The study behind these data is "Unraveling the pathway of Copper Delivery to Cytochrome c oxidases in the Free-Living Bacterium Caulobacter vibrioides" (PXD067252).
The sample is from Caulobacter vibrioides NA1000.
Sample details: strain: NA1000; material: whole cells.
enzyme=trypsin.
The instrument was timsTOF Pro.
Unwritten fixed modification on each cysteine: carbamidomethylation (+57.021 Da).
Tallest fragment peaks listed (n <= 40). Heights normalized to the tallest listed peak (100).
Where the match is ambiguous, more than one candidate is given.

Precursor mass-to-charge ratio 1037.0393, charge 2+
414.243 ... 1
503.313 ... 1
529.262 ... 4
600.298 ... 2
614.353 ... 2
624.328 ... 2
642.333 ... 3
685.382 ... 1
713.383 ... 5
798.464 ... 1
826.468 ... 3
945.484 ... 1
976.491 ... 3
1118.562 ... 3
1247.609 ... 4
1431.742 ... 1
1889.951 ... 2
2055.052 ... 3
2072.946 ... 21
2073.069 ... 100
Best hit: AIGATDLAIEAATENEEVKK, probability 90%
Mods: none; Elemental formula: C88H149N23O34; Theoretical neutral mass: 2072.0637 Da; Precursor error: +0.2 ppm; Protein match: 3-hydroxybutyryl-CoA dehydrogenase (CCNA_00752, A0A0H3C7Q1); Position in protein: 80-99; Taxon: Caulobacter vibrioides; Precursor neutral mass: 2072.064 Da; Order taken from the database: A1-T5, T13-E16, E17-K20
Explained peaks:
414.243 ... 1 b5
503.313 ... 1 y4
529.262 ... 4 b6
600.298 ... 2 ?
614.353 ... 2 y5-H2O
624.328 ... 2 b7-H2O
642.333 ... 3 b7
685.382 ... 1 ?
713.383 ... 5 b8
798.464 ... 1 ?
826.468 ... 3 b9
945.484 ... 1 ?
976.491 ... 3 y8
1118.562 ... 3 y10
1247.609 ... 4 y11
1431.742 ... 1 y13
1889.951 ... 2 ?
2055.052 ... 3 ?
2072.946 ... 21 ?
2073.069 ... 100 precursor